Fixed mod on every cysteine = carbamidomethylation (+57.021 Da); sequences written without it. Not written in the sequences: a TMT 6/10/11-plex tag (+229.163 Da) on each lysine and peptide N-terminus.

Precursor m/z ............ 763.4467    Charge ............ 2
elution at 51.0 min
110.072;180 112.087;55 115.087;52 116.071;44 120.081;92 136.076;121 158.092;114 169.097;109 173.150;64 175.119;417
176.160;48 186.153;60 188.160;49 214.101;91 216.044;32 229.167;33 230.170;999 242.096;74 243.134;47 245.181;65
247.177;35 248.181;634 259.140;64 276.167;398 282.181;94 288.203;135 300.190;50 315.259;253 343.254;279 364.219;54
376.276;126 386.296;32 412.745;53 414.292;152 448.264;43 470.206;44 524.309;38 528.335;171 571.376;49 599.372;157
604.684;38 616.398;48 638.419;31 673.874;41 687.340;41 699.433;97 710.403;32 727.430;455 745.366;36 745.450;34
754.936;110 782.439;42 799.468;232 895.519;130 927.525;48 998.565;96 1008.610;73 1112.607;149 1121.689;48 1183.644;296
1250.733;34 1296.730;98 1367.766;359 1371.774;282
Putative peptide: IANAQPALLETR - 0.99
PTMs: only the fixed ones; Elemental formula: C64[13C]4H117N18[15N]O20; Calculated monoisotopic mass: 1524.8827 Da; Mass error: -2.5 ppm; Source protein: Amidophosphoribosyltransferase (purF, Q55038); Position in protein: 108-119; Species: Synechococcus elongatus; Observed mass: 1524.879 Da; Order not fixed by the main ion series: P6-A7
Assigned peaks: 175.119 y1, 276.167 y2, 799.468 y7, 927.525 y8, 998.565 y9, 1112.607 y10, 1183.644 y11, 343.254 b1, 414.292 b2, 528.335 b3, 599.372 b4, 727.430 b5, 895.519 b7, 1008.610 b8, 1121.689 b9, 1250.733 b10, 158.092 y1-17, 259.140 y2-17, 782.439 y7-17, 710.403 b5-17, 315.259 a1, 386.296 a2, 571.376 a4, 699.433 a5, 754.936 p-17^2+, 169.097 int(PA), 243.134 int(LE), 282.181 int(PAL), 524.309 int(PALLE), 112.087 imm(R-17), 230.170 intact tag

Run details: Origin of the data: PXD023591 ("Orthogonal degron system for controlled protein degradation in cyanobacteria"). The sample derives from Synechococcus elongatus PCC 7942 = FACHB-805. Acetone precipitation, TFE-assisted reduction/alkylation, trypsin/LysC digestion, C18 StageTip cleanup, TMT labelling and pooling; nanoLC C18 125-min gradient on Q Exactive HF-X, top-15 HCD DDA. Conditions of this sample: strain: PCC 7942; method: TMT labelling, nanoLC-MS/MS Q Exactive HF-X, HCD DDA; mixed conditions: uninduced, 2 h induced, 4 h induced degron system (3 replicates each). Enzyme used for proteolysis: trypsin.